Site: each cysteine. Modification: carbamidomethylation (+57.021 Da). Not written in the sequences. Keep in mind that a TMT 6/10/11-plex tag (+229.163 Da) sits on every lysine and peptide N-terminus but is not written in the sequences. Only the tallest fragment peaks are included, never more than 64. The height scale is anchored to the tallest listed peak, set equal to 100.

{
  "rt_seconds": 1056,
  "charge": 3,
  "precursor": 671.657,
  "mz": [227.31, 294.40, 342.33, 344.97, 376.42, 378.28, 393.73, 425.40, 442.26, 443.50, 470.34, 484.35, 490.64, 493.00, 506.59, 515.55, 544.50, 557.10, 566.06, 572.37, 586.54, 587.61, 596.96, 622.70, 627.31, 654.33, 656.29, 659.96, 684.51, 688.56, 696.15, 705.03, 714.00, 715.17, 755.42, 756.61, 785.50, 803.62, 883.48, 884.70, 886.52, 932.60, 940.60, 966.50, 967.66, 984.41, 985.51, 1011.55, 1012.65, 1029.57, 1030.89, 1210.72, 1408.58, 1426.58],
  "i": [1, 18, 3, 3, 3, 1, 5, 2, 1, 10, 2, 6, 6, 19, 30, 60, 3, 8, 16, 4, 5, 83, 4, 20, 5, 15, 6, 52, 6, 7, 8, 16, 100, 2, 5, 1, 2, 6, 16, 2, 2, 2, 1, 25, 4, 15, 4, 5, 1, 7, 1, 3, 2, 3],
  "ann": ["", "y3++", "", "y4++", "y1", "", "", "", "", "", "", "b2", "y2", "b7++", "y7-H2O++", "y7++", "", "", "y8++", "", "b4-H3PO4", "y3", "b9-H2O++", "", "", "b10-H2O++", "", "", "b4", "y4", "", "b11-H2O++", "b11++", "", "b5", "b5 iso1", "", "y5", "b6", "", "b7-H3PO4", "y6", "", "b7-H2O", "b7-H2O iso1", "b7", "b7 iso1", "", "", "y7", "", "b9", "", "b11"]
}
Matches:
  SS[+79.9663]AEAQTPEDTPNK (prob. 55%)
  S[+79.9663]SAEAQTPEDTPNK (prob. 40%)
Same sequence; the site is what is uncertain.
Organism: Homo sapiens | Neutral mass: 2011.949 Da

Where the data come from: Organism of origin: Homo sapiens. Experimental condition: strain: ALL-5 primary acute lymphoblastic leukemia cells; material: cells (G1 phase, elutriated); health: acute lymphoblastic leukemia; medium: Iscove's Modified Dulbecco's Medium with supplements; extract: phosphopeptide enriched (TiO2 and Fe-NTA). Proteolysis: trypsin. What were the spectra measured on? Orbitrap Fusion Lumos. Low-resolution MS/MS; allow 0.5 m/z on fragment masses.